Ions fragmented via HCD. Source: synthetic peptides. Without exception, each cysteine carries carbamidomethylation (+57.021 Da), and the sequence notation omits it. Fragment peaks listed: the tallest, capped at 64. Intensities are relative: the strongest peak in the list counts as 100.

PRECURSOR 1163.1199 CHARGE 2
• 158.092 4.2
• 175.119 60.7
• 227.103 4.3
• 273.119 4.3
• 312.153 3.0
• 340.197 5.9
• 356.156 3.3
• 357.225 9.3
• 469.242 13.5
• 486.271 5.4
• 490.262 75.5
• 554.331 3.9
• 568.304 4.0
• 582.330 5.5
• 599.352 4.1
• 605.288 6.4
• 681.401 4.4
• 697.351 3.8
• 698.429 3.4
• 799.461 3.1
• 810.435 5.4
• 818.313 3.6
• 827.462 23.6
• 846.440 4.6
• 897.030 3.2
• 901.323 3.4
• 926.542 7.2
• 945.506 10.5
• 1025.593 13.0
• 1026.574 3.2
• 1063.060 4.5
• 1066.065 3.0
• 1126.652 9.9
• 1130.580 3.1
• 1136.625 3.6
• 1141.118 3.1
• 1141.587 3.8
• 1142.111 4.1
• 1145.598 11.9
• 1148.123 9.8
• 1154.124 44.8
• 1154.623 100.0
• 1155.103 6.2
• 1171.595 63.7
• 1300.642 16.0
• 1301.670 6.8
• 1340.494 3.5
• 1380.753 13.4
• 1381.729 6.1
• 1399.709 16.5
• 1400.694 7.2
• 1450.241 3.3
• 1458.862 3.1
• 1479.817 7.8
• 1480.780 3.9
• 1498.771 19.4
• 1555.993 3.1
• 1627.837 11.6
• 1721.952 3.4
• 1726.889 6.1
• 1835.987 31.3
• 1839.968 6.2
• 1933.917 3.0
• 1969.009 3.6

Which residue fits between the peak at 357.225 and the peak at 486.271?
Subtraction gives 129.046, which matches the residue mass of glutamate (E) (129.043).

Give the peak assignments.
175.12 [y(1)], 490.26 [y(4)], 605.29 [y(5)], 846.44 [y(7)], 945.51 [y(8)], 1171.60 [y(10)], 1300.64 [y(11)], 1399.71 [y(12)], 1498.77 [y(13)], 1627.84 [y(14)], 1726.89 [y(15)], 1839.97 [y(16)], 1969.01 [y(17)], 1063.06 [y(18)^2], 357.23 [b(3)], 486.27 [b(4)], 599.35 [b(5)], 698.43 [b(6)], 827.46 [b(7)], 926.54 [b(8)], 1025.59 [b(9)], 1154.62 [b(10)], 1380.75 [b(12)], 1479.82 [b(13)], 1835.99 [b(16)], 158.09 [y(1)-NH3], 273.12 [y(2)-NH3], 1480.78 [y(13)-H2O], 340.20 [b(3)-NH3], 469.24 [b(4)-NH3], 582.33 [b(5)-NH3], 681.40 [b(6)-NH3], 810.44 [b(7)-NH3], 1136.63 [b(10)-H2O], 1126.65 [a(10)], 1154.12 [p-H2O^2], 227.10 [internal-EP]

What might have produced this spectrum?
LSRELVEVVEPEVLQDSLDR
Estimated confidence: near certain
Lower-ranked matches: none close

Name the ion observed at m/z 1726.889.
Identity of m/z 1726.889: y(15) - the last 15 residues (VEVVEPEVLQDSLDR), charge 1+.

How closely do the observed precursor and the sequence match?
The mass error is +1.2 ppm, as the calculated m/z is 1163.1185.

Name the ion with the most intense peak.
Ion: b(10). m/z: 1154.623. Corresponds to the first 10 residues (LSRELVEVVE), charge 1+.